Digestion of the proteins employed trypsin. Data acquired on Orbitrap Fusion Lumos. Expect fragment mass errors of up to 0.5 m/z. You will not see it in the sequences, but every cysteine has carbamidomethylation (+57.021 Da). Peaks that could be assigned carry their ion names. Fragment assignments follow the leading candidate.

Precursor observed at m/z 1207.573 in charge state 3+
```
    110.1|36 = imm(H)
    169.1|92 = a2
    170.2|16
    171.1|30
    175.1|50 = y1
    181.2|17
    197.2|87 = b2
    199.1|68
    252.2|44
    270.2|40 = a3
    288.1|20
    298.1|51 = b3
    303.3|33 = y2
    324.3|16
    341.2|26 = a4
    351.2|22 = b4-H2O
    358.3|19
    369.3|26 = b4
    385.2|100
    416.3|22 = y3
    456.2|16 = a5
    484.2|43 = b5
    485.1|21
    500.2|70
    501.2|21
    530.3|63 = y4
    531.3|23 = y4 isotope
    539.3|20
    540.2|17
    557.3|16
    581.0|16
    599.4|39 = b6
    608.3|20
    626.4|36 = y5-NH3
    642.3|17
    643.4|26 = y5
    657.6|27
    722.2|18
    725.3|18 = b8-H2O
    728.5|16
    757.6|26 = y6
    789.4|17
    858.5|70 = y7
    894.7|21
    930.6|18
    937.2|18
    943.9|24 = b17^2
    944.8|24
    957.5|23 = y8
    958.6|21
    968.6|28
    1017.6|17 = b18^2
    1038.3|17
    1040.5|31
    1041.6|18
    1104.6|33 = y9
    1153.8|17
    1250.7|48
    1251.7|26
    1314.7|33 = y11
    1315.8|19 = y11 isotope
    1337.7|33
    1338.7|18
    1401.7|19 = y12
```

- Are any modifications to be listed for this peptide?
  Yes. To report: oxidation on M23.

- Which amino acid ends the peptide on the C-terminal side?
  R, arginine.

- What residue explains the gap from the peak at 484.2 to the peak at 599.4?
  For a gap of 115.2, the match is aspartate (D), with residue mass 115.0.

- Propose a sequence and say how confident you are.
  VPTADDGSYCVLNWGNHFWSPIM(+15.99)VTNINIQR
Certainty: 99%

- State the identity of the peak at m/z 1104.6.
  Ion: y9. m/z: 1104.6. Corresponds to the last 9 residues (MVTNINIQR), charge 1+.

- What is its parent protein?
  Putative major capsid protein (SPN3US_0075, G5DEG8), residues 659 to 689.

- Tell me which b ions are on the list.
  b2, b3, b4, b5, b6, b17 and b18.

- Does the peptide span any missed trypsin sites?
  No site was missed.